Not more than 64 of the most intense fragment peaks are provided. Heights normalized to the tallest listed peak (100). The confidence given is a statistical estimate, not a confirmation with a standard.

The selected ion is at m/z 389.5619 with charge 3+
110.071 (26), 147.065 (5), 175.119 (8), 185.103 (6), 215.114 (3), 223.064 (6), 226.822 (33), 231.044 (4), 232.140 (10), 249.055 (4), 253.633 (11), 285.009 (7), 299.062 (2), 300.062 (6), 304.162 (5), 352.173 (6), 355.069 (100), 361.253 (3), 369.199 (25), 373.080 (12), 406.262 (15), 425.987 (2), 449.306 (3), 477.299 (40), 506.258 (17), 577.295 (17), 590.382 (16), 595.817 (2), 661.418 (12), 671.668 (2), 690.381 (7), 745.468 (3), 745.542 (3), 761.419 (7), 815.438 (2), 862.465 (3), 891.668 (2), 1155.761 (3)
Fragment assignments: 477.299 -> b2 | 110.071 -> Imm-H | 369.199 -> y3 | 506.258 -> y4 | 577.295 -> y5 | 590.382 -> b3 | 406.262 -> b1 | 661.418 -> b4 | 253.633 -> y4^2 | 232.140 -> y2 | 175.119 -> y1 | 761.419 -> y7 | 690.381 -> y6 | 185.103 -> y3^2 | 352.173 -> y3-NH3 | 449.306 -> a2 | 215.114 -> y2-NH3
Proposed sequence: [TMTpro]-TAIAHHGR
Assignment confidence: 0.99
Other possibilities: -
PTMs: a TMTpro tag on the N-terminus; Elemental formula: C44[13C]7H84N16[15N]2O13; Precursor mass error: -0.2 ppm; Backbone bonds with an ion: 7 of 7; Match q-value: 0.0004; Neutral mass: 1165.664 Da

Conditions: Digestion protease: trypsin. The peptides were measured on Orbitrap Fusion Lumos.